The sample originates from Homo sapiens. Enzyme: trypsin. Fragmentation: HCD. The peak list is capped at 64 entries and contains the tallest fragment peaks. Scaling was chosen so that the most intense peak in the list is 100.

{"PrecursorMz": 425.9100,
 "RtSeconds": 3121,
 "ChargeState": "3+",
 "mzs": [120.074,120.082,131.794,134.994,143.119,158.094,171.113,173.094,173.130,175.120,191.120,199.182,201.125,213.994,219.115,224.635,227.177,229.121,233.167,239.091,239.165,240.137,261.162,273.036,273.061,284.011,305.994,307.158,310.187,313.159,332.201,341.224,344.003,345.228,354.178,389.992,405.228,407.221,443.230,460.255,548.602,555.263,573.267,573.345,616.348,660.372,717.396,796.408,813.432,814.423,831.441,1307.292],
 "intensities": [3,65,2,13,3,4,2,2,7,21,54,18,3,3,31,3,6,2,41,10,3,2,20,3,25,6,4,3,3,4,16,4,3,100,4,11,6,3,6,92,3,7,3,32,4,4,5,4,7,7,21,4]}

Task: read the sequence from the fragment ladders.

The neutral mass of the precursor (m/z 425.9100, 3+) is 1274.708 Da.

y ladder (C-terminus first), start = water + proton (19.018):
y1 175.120: +156.102 = R
y3 345.228: +170.108 = possibly A + V, or G + L/I
y4 460.255: +115.027 = D
y5 573.345: +113.090 = L/I
y6 660.372: +87.027 = S
y7 717.396: +57.024 = G
y8 831.441: +114.045 = N
Whole peptide (MH+) minus the last y ion: 444.27 = a stretch of undetermined residues

b ions, from the N-terminus, starting at a proton (1.007):
b2 219.115: +218.108 = possibly A + F
b3 332.201: +113.086 = L/I
b 616.348: +284.147 = possibly F + H, or Q + R

Given the precursor mass, the b ion at 332.201 and the y ion at 831.441 break bonds that are 113.08 apart: L/I

Combined: [218.108]LLNGSLD[170.108]R. These steps give only the mass of each gap. Each L may be isoleucine.

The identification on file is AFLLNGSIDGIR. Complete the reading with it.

Gap 218.108 -> AF (218.106)
Gap 170.108 -> GI (170.106)
Peptide mass: 1274.698 Da (calculated).

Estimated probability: 0.99
Fragment matches: 345.228 [y3+] | 460.255 [y4+] | 120.082 [imm(F)] | 191.120 [a2+] | 233.167 [FL-CO internal] | 573.345 [y5+] | 219.115 [b2+] | 175.120 [y1+] | 831.441 [y8+] | 261.162 [FL internal] | 199.182 [LL-CO internal] | 332.201 [b3+] | 173.130 [SI-CO internal] | 813.432 [y8-H2O+] | 227.177 [LL internal] | 443.230 [y4-NH3+] | 717.396 [y7+] | 158.094 [y1-NH3+] | 616.348 [b6+] | 341.224 [LLN internal] | 660.372 [y6+] | 201.125 [SI internal] | 143.119 [GI-CO internal] | 407.221 [y8-H2O++] | 229.121 [ID internal] | 171.113 [GI internal]